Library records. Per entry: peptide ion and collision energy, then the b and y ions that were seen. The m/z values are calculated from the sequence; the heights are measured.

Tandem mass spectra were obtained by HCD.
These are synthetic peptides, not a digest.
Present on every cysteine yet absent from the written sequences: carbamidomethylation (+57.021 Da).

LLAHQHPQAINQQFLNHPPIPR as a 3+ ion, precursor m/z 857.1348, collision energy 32
175.119[5%] [y1]
227.175[6%] [b2]
241.658[1%] [y4++]
272.172[20%] [y2]
290.184[8%] [y5++]
298.213[1%] [b3]
358.714[4%] [y6++]
385.256[2%] [y3]
399.224[1%] [b7++]
415.735[2%] [y7++]
435.271[11%] [b4]
463.254[10%] [b8++]
472.277[1%] [y8++]
482.309[16%] [y4]
498.772[14%] [b9++]
545.811[4%] [y9++]
555.314[5%] [b10++]
563.330[16%] [b5]
579.361[100%] [y5]
609.841[1%] [y10++]
612.336[7%] [b11++]
673.870[1%] [y11++]
676.365[12%] [b12++]
700.389[24%] [b6]
716.420[15%] [y6]
730.891[3%] [y12++]
740.394[14%] [b13++]
787.434[2%] [y13++]
813.929[6%] [b14++]
822.952[3%] [y14++]
830.463[17%] [y7]
870.471[4%] [b15++]
886.981[1%] [y15++]
925.500[5%] [b8]
927.492[13%] [b16++]
935.508[21%] [y16++]
943.547[15%] [y8]
996.022[11%] [b17++]
996.537[12%] [b9]
1004.037[7%] [y17++]
1044.548[1%] [b18++]
1068.067[2%] [y18++]
1090.616[16%] [y9]
1109.621[8%] [b10]
1136.596[2%] [y19++]
1149.616[2%] [b20++]
1172.115[2%] [y20++]
1218.674[7%] [y10]
1223.664[4%] [b11]
1346.733[4%] [y11]
1351.723[3%] [b12]
1460.776[6%] [y12]
1479.781[2%] [b13]
1644.897[1%] [y14]
1772.955[1%] [y15]
1853.977[1%] [b16]
1870.008[1%] [y16]

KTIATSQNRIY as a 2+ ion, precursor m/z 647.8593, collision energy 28
182.081[4%] [y1]
230.150[17%] [b2]
343.234[11%] [b3]
414.271[12%] [b4]
500.780[29%] [b9++]
515.319[9%] [b5]
533.288[4%] [y9++]
557.322[46%] [b10++]
565.309[5%] [y4]
693.368[10%] [y5]
780.400[46%] [y6]
881.448[71%] [y7]
952.485[100%] [y8]
1065.569[94%] [y9]
1166.616[86%] [y10]

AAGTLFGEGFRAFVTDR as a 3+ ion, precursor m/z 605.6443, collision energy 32
143.081[18%] [b2]
175.119[17%] [y1]
200.103[6%] [b3]
301.151[7%] [b4]
414.235[2%] [b5]
432.738[1%] [y7++]
490.262[2%] [y4]
506.272[1%] [y8++]
534.783[12%] [y9++]
561.303[1%] [b6]
599.304[5%] [y10++]
627.815[51%] [y11++]
637.330[1%] [y5]
701.349[100%] [y12++]
708.367[3%] [y6]
757.891[50%] [y13++]
763.394[1%] [b15++]
808.415[14%] [y14++]
836.926[68%] [y15++]
864.469[2%] [y7]
872.444[9%] [y16++]
1011.537[2%] [y8]

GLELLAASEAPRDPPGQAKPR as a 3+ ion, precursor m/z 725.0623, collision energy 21
171.113[14%] [b2]
175.119[1%] [y1]
272.172[1%] [y2]
300.155[24%] [b3]
377.222[1%] [y7++]
413.239[28%] [b4]
425.748[61%] [y8++]
526.324[28%] [b5]
561.312[1%] [y10++]
597.361[19%] [b6]
599.362[1%] [y5]
609.839[28%] [y11++]
645.357[17%] [y12++]
662.349[4%] [b13++]
709.879[19%] [y13++]
710.875[6%] [b14++]
753.395[43%] [y14++]
755.430[5%] [b8]
788.913[58%] [y15++]
824.432[100%] [y16++]
850.489[5%] [y8]
880.974[44%] [y17++]
884.472[2%] [b9]
937.516[17%] [y18++]
955.509[5%] [b10]
1002.037[9%] [y19++]
1323.690[12%] [b13]

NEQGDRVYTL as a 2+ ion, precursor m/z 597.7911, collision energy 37
132.102[34%] [y1]
233.150[47%] [y2]
244.093[29%] [b2]
350.654[5%] [b6++]
372.151[8%] [b3]
651.382[30%] [y5]
700.301[38%] [b6]
766.409[10%] [y6]
799.369[14%] [b7]
823.431[100%] [y7]
951.489[85%] [y8]
962.433[17%] [b8]
1063.480[5%] [b9]
1080.532[5%] [y9]

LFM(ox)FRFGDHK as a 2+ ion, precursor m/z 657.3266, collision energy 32
147.113[78%] [y1]
261.160[23%] [b2]
284.172[100%] [y2]
408.195[7%] [b3]
584.274[14%] [b9++]
600.785[11%] [y9++]
711.365[9%] [b5]
906.458[12%] [y7]
1030.481[76%] [b8]
1053.493[15%] [y8]
1167.540[12%] [b9]

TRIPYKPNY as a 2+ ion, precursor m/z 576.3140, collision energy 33
182.081[7%] [y1]
258.156[14%] [b2]
296.124[13%] [y2]
371.240[15%] [b3]
393.177[50%] [y3]
428.756[16%] [b7++]
485.777[6%] [b8++]
521.272[5%] [y4]
631.356[30%] [b5]
759.451[100%] [b6]
781.388[5%] [y6]
856.504[2%] [b7]
970.547[1%] [b8]

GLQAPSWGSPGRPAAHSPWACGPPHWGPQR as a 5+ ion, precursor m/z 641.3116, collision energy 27
171.113[43%] [b2]
175.119[30%] [y1]
299.171[100%] [b3]
370.208[46%] [b4]
400.230[13%] [y3]
457.252[13%] [y4]
487.751[21%] [y8++]
515.910[30%] [y13+++]
596.277[21%] [y10++]
631.796[22%] [y11++]
643.331[21%] [y5]
722.350[23%] [y19+++]
773.362[47%] [y13++]
773.708[36%] [y21+++]
780.390[25%] [y6]
802.719[19%] [y22+++]
808.387[10%] [b24+++]
816.878[29%] [y14++]
821.726[69%] [y23+++]
829.413[13%] [b17++]
877.443[19%] [y7]
883.753[36%] [y24+++]
884.426[55%] [b9]
912.763[32%] [y25+++]
945.114[12%] [y26+++]
974.495[8%] [y8]

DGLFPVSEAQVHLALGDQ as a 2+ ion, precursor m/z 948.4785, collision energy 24
147.076[7%] [y1]
173.056[1%] [b2]
262.103[5%] [y2]
286.140[76%] [b3]
319.125[11%] [y3]
432.209[14%] [y4]
433.208[28%] [b4]
503.246[4%] [y5]
530.261[5%] [b5]
590.801[1%] [y11++]
616.330[2%] [y6]
629.329[7%] [b6]
634.318[1%] [y12++]
716.361[3%] [b7]
732.378[100%] [y14++]
732.878[41%] [b14++]
753.389[10%] [y7]
789.420[4%] [b15++]
805.912[41%] [y15++]
817.930[1%] [b16++]
845.404[3%] [b8]
852.457[5%] [y8]
862.454[1%] [y16++]
875.444[4%] [b17++]
890.965[1%] [y17++]
916.441[3%] [b9]
980.516[5%] [y9]
1044.500[2%] [b10]
1051.553[9%] [y10]
1143.568[3%] [b11]
1180.596[6%] [y11]
1267.628[19%] [y12]
1280.627[1%] [b12]
1366.696[4%] [y13]
1393.711[2%] [b13]
1463.749[63%] [y14]
1464.748[30%] [b14]
1577.832[7%] [b15]
1610.817[3%] [y15]
1634.854[1%] [b16]
1749.881[1%] [b17]

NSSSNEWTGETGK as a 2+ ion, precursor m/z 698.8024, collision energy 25
147.113[5%] [y1]
202.082[100%] [b2]
204.134[26%] [y2]
289.114[13%] [b3]
305.182[46%] [y3]
376.146[6%] [b4]
434.225[9%] [y4]
490.189[5%] [b5]
491.246[59%] [y5]
511.233[3%] [y9++]
554.749[4%] [y10++]
592.294[79%] [y6]
598.265[14%] [y11++]
619.232[20%] [b6]
641.781[18%] [y12++]
778.373[87%] [y7]
805.311[8%] [b7]
906.359[6%] [b8]
907.416[32%] [y8]
963.380[1%] [b9]
1021.458[36%] [y9]
1092.423[4%] [b10]
1108.491[62%] [y10]
1193.471[3%] [b11]
1195.523[75%] [y11]
1250.492[1%] [b12]
1282.555[4%] [y12]

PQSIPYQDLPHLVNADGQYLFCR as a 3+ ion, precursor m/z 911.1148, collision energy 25
175.119[2%] [y1]
226.119[47%] [b2]
313.151[39%] [b3]
335.150[3%] [y2]
426.235[48%] [b4]
482.218[4%] [y3]
523.287[1%] [b5]
595.302[2%] [y4]
638.820[11%] [b11++]
686.351[1%] [b6]
695.362[9%] [b12++]
728.356[1%] [y12++]
744.896[7%] [b13++]
758.365[3%] [y5]
796.886[4%] [y13++]
801.917[3%] [b14++]
814.409[1%] [b7]
837.436[3%] [b15++]
845.412[15%] [y14++]
886.424[2%] [y6]
894.949[4%] [b16++]
901.954[14%] [y15++]
929.436[7%] [b8]
943.445[12%] [y7]
959.467[4%] [y16++]
987.489[1%] [b18++]
1023.497[3%] [y17++]
1042.520[3%] [b9]
1058.472[4%] [y8]
1069.021[1%] [b19++]
1105.028[3%] [y18++]
1125.563[1%] [b20++]
1129.510[3%] [y9]
1153.555[100%] [y19++]
1210.097[6%] [y20++]
1243.552[11%] [y10]
1253.613[26%] [y21++]
1276.632[1%] [b11]
1317.642[1%] [y22++]
1342.621[7%] [y11]
1455.705[2%] [y12]
1592.764[1%] [y13]
1689.817[5%] [y14]

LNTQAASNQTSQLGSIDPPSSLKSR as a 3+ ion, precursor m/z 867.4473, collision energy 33
175.119[3%] [y1]
228.134[11%] [b2]
262.151[3%] [y2]
329.182[6%] [b3]
339.201[1%] [y6++]
387.727[5%] [y7++]
390.246[2%] [y3]
436.253[24%] [y8++]
493.767[2%] [y9++]
503.330[1%] [y4]
528.278[1%] [b5]
590.362[3%] [y5]
677.394[4%] [y6]
774.447[8%] [y7]
800.390[1%] [b8]
871.500[100%] [y8]
986.527[7%] [y9]
1001.514[1%] [y19++]
1037.032[1%] [y20++]
1072.551[2%] [y21++]
1099.611[2%] [y10]
1186.643[2%] [y11]
1187.104[2%] [y23++]
1243.664[6%] [y12]
1356.748[4%] [y13]